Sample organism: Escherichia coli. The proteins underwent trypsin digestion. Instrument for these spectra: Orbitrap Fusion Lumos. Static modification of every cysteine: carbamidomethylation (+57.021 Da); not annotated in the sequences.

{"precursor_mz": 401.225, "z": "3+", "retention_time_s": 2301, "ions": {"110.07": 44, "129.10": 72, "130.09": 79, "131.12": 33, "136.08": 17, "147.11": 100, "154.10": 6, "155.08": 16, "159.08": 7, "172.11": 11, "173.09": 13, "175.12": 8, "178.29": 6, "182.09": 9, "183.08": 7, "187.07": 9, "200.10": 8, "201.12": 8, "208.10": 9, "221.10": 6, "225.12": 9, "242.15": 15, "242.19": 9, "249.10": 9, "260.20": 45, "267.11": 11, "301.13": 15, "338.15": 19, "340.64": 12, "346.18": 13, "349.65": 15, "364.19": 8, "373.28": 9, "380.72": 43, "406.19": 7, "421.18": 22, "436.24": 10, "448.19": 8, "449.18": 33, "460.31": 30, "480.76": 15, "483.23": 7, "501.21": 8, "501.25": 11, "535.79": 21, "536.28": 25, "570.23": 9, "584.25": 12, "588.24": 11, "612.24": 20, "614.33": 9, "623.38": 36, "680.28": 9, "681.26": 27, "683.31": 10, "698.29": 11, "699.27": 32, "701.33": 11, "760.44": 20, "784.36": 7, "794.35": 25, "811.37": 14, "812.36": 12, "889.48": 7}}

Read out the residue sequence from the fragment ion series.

The precursor has m/z 401.225 and charge 3+, which gives a neutral mass of 1200.653 Da.

y-ion series, C-terminus onward, starting at 19.018 (water plus a proton):
y1 147.11: +128.09 = K
y2 260.20: +113.09 = L/I
y3 373.28: +113.08 = L/I
y4 460.31: +87.03 = S
y5 623.38: +163.07 = Y
y6 760.44: +137.06 = H
y7 889.48: +129.04 = E
Last y ion to MH+: 312.18 = an unassigned stretch

Together the steps give <gap 312.18>EHYSLLK, with each open stretch written as its mass. Any L could be I.

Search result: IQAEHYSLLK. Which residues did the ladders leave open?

312.18: IQA, 312.180 by calculation
Calculated mass 1200.650 Da; observed 1200.653 Da.

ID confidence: firm, 99%
Identified fragments:
m/z 110.07: Imm-H
m/z 129.10: y1-H2O
m/z 130.09: y1-NH3
m/z 136.08: Imm-Y
m/z 147.11: y1
m/z 172.11: internal-QA-CO
m/z 200.10: internal-QA
m/z 201.12: internal-SL
m/z 225.12: b2-NH3
m/z 242.15: b2
m/z 242.19: y2-H2O
m/z 249.10: internal-EH-H2O
m/z 260.20: y2
m/z 267.11: internal-EH
m/z 301.13: internal-HY
m/z 338.15: internal-AEH
m/z 346.18: internal-YSL-H2O
m/z 364.19: internal-YSL
m/z 373.28: y3
m/z 380.72: y6++
m/z 406.19: b7-H2O++
m/z 436.24: y7-H2O++
m/z 460.31: y4
m/z 480.76: y8++
m/z 501.21: internal-AEHY
m/z 501.25: internal-HYSL
m/z 535.79: y9-H2O++
m/z 536.28: y9-NH3++
m/z 623.38: y5
m/z 760.44: y6
m/z 811.37: b7-H2O
m/z 812.36: b7-NH3
m/z 889.48: y7